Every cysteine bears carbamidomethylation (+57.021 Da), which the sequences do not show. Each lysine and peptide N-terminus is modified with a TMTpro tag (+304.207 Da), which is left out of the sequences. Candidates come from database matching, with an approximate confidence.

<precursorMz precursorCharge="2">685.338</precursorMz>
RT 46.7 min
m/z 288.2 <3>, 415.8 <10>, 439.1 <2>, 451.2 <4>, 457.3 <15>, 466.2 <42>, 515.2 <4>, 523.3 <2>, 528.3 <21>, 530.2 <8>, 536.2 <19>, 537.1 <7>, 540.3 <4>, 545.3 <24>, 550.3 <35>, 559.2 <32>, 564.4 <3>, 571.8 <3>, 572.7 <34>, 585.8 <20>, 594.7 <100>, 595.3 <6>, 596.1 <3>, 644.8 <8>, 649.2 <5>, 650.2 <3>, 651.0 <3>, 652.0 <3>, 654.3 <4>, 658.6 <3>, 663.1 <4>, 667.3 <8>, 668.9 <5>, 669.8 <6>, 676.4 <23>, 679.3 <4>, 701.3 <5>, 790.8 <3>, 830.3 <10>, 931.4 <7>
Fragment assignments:
415.8 b5++
439.1 y3
457.3 b6-H2O++
466.2 b6++
536.2 a3
540.3 y4
559.2 b7++
564.4 b3
585.8 b8-H2O++
594.7 b8++
676.4 precursor-H2O++
701.3 b4
830.3 b5
931.4 b6
First choice: ASTHETWAY, probability 99%
Elemental formula: C56[13C]7H89N13[15N]2O19
Monoisotopic mass: 1368.6635 Da
Cleavages seen: 6 of 8
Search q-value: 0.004
Protein: Alpha-actinin-2 (ACTN2, P35609)
Protein's organism: Homo sapiens
Stretches of unproven order: A1-T3

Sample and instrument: Sample from Homo sapiens. For digestion, trypsin was used. Run on Orbitrap Fusion Lumos, fragmented with CID. Fragment masses are of low resolution, good to about 0.5 m/z.